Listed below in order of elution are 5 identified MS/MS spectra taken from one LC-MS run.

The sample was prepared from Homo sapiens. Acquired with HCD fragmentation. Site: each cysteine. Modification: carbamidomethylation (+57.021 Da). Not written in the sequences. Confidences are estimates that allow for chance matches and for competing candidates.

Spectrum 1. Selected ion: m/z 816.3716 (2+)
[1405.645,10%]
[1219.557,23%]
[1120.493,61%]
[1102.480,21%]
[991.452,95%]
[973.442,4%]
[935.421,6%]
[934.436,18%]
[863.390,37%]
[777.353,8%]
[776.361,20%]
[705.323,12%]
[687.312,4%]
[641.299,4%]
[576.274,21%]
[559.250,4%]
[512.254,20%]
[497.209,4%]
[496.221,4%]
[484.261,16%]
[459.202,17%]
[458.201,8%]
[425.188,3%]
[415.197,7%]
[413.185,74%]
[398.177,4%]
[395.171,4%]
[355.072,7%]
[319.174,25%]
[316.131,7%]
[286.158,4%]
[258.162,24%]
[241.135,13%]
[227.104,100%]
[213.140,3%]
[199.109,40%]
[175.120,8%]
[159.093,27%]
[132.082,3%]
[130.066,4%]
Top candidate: PEWVEGASAEQEGSR (99%)
Molecular formula: C68H102N20O27
Fragment ions: y1 = 175.120, y3 = 319.174, y5 = 576.274, y6 = 705.323, y7 = 776.361, y8 = 863.390, y9 = 934.436, y10 = 991.452, y11 = 1120.493, y12 = 1219.557, y13 = 1405.645, b2 = 227.104, b3 = 413.185, b4 = 512.254, b5 = 641.299, y5-NH3 = 559.250, y6-H2O = 687.312, y9-NH3++ = 459.202, y10-H2O = 973.442, y11-H2O = 1102.480, b3-H2O = 395.171, a2 = 199.109, a4 = 484.261, internal WV-CO = 258.162, internal WV = 286.158, internal EW = 316.131, internal EWV = 415.197, imm. W = 159.093

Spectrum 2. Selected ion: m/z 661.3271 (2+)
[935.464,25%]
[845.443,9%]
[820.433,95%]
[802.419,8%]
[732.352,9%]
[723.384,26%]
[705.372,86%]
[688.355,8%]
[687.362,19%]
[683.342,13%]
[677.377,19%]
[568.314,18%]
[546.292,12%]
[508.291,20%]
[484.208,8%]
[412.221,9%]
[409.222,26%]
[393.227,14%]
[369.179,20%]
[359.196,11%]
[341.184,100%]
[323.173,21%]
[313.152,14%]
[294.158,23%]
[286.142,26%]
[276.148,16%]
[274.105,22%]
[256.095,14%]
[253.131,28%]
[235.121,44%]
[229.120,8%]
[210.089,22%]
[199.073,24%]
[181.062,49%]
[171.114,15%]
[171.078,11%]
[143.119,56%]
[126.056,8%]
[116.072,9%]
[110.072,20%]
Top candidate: ESGIDPSQVGVHP (99%)
Molecular formula: C56H88N16O21
Fragment ions: y1 = 116.072, y2 = 253.131, y4 = 409.222, y5 = 508.291, y7 = 723.384, y8 = 820.433, y9 = 935.464, b3 = 274.105, y2-H2O = 235.121, y7-H2O = 705.372, y8-H2O = 802.419, b2-H2O = 199.073, b3-H2O = 256.095, b4-H2O = 369.179, b5-H2O = 484.208, internal GI-CO = 143.119, internal GI = 171.114, internal ID = 229.120, internal GID = 286.142, internal GVH = 294.158, internal PSQ = 313.152, internal VGVH = 393.227, internal PSQV = 412.221, internal PSQVGV = 568.314, imm. H = 110.072

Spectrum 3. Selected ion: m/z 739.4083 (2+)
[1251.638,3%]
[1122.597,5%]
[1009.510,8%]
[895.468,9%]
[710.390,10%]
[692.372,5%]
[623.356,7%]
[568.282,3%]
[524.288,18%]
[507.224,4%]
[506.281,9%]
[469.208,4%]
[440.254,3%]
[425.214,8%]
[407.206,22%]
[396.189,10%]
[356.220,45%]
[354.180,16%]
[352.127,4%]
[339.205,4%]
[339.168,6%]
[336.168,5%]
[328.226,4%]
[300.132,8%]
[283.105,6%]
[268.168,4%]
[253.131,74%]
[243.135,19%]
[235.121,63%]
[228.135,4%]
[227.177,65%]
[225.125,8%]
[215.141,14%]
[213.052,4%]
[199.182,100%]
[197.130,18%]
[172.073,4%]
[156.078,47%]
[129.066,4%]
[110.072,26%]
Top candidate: IIEINGQSVVATPH (99%)
Molecular formula: C65H108N18O21
Fragment ions: y1 = 156.078, y2 = 253.131, y3 = 354.180, y4 = 425.214, y5 = 524.288, y6 = 623.356, y7 = 710.390, y9 = 895.468, y10 = 1009.510, y11 = 1122.597, y12 = 1251.638, b2 = 227.177, b3 = 356.220, y2-H2O = 235.121, y3-H2O = 336.168, y4-H2O = 407.206, y7-H2O = 692.372, a2 = 199.182, a3 = 328.226, internal NG = 172.073, internal IE-CO = 215.141, internal IE-H2O = 225.125, internal IN = 228.135, internal IE = 243.135, internal NGQ = 300.132, imm. H = 110.072

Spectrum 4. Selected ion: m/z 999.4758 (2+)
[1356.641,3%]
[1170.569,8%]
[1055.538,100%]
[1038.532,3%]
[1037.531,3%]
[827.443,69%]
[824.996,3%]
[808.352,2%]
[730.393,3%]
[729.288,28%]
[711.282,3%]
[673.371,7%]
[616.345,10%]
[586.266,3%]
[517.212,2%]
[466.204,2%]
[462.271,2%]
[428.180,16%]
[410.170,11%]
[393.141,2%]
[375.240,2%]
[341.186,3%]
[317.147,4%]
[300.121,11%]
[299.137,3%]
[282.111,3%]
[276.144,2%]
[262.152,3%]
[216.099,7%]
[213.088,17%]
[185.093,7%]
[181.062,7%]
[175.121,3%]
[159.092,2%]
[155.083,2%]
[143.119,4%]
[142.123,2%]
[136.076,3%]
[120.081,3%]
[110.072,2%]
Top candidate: LTPDSQWDPMPGGPGSLSR (99%)
Molecular formula: C86H132N24O29S
Fragment ions: y1 = 175.121, y2 = 262.152, y3 = 375.240, y4 = 462.271, y6 = 616.345, y7 = 673.371, y8 = 730.393, y9 = 827.443, y11 = 1055.538, y12 = 1170.569, y13 = 1356.641, y11-H2O = 1037.531, internal PG = 155.083, internal PD-CO = 185.093, internal PD = 213.088, internal SQ = 216.099, internal PDS-H2O = 282.111, internal GPGS = 299.137, internal PDS = 300.121, internal PDSQ = 428.180, internal DSQW = 517.212, internal PDSQWD = 729.288, imm. W = 159.092

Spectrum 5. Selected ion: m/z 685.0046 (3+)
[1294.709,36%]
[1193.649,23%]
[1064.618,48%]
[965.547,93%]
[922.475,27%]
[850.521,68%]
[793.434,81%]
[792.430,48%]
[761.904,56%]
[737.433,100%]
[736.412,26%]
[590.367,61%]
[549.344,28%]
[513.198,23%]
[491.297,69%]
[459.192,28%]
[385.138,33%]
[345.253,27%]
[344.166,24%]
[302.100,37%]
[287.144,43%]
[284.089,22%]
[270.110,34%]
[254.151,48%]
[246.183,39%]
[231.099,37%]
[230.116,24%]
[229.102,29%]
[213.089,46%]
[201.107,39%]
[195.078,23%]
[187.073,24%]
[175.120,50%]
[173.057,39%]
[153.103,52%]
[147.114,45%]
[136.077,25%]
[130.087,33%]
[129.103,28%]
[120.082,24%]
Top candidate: DGETQPMTEVDLFVSTKR (99%)
Molecular formula: C87H141N23O32S
Fragment ions: y1 = 175.120, y4 = 491.297, y5 = 590.367, y6 = 737.433, y7 = 850.521, y8 = 965.547, y9 = 1064.618, y11 = 1294.709, y13++ = 761.904, b2 = 173.057, b3 = 302.100, b3-H2O = 284.089, b4-H2O = 385.138, b5-H2O = 513.198, internal GE = 187.073, internal PM-CO = 201.107, internal ET-H2O = 213.089, internal PM = 229.102, internal TQ = 230.116, internal ET = 231.099, internal PMTE = 459.192, imm. F = 120.082